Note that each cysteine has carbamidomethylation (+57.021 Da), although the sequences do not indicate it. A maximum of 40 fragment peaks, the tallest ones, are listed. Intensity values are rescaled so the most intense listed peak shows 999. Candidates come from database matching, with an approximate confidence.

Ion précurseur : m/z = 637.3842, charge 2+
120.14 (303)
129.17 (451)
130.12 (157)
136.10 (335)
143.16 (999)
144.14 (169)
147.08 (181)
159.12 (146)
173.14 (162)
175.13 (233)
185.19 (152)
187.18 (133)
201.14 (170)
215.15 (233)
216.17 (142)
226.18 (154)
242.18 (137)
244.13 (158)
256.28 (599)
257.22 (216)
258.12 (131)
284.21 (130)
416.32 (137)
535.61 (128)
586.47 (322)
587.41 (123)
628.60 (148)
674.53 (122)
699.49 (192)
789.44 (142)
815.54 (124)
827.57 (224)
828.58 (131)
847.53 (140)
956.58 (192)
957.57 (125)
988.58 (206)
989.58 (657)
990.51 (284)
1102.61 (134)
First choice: FGLEQIGLIKR (99%)
Elemental formula: C59H100N16O15
Calculated mass: 1272.7554 Da
Share of listed intensity explained: 23%
Taxon: Exaiptasia diaphana
Fragment assignments:
175.13,y1+
187.18,b2-H2O+
416.32,y3+
535.61,y9++
586.47,y5+
587.41,y5+ M+1
628.60,precursor-H2O++
699.49,y6+
827.57,y7+
828.58,y7+ M+1
956.58,y8+
957.57,y8+ M+1

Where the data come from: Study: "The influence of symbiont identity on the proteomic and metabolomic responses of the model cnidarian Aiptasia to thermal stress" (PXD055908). In terms of species, the sample is from Exaiptasia diaphana. Experimental condition: material: host tissue fraction (symbionts removed). The proteins underwent trypsin digestion. Measured on Orbitrap Fusion Lumos (HCD). Fragments were measured at unit resolution, so match them within 0.5 m/z.